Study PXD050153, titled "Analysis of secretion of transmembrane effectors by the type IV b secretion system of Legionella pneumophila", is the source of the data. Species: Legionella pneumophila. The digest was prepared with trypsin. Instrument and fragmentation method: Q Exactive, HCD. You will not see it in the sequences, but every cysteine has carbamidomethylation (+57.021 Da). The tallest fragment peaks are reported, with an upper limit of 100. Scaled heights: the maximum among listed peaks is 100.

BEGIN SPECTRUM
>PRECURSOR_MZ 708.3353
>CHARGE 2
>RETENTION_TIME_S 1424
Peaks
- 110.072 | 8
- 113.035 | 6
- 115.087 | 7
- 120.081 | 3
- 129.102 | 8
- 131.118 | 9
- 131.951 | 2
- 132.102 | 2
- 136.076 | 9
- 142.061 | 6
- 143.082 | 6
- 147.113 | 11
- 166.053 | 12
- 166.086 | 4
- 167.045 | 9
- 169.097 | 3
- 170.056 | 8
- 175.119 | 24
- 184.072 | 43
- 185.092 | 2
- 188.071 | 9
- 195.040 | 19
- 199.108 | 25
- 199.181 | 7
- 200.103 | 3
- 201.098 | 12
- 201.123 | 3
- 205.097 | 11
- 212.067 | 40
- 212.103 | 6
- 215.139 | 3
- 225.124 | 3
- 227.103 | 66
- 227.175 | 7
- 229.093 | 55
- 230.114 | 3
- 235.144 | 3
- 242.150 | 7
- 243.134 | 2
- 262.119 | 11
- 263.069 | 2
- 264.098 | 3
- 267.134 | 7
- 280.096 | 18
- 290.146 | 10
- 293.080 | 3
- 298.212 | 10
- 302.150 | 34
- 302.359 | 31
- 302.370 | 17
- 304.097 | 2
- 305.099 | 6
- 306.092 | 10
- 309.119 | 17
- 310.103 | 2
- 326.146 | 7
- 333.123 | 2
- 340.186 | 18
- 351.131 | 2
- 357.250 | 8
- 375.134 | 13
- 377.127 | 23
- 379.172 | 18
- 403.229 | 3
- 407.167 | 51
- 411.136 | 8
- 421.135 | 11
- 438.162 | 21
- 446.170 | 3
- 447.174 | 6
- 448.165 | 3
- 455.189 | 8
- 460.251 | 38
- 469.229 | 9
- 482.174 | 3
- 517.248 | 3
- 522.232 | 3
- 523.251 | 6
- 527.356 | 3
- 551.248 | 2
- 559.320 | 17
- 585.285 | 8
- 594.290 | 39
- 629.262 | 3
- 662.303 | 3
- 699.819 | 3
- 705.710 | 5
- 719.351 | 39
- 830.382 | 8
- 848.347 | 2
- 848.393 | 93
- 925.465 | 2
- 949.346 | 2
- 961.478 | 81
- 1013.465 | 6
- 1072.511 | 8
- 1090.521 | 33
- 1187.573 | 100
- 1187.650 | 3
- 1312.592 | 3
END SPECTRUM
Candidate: NNPEIQ(deam)CVGIDR - 99%
Modified residues: deamidation on Q6; Calculated mass: 1414.6511 Da; Precursor error: +3.5 ppm; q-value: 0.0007; Taxon: Legionella pneumophila; Measured neutral mass: 1414.656 Da
Assignments: 175.119 is y1, 290.146 is y2, 403.229 is y3, 460.251 is y4, 559.320 is y5, 719.351 is y6, 848.393 is y7, 961.478 is y8, 1090.521 is y9, 1187.573 is y10, 594.290 is y10^2, 229.093 is b2, 326.146 is b3, 455.189 is b4, 830.382 is y7-H2O, 1072.511 is y9-H2O, 585.285 is y10-H2O^2, 212.067 is b2-NH3, 309.119 is b3-NH3, 438.162 is b4-NH3, 551.248 is b5-NH3, 201.098 is a2, 699.819 is precursor-NH3^2, 199.108 is PE-CO internal, 212.103 is NP internal, 215.139 is EI-CO internal, 225.124 is EI-H2O internal, 227.103 is PE internal, 243.134 is EI internal, 340.186 is PEI internal, 446.170 is Q(deam)CVG internal, 469.229 is PEIQ(deam) internal, 629.262 is PEIQ(deam)C internal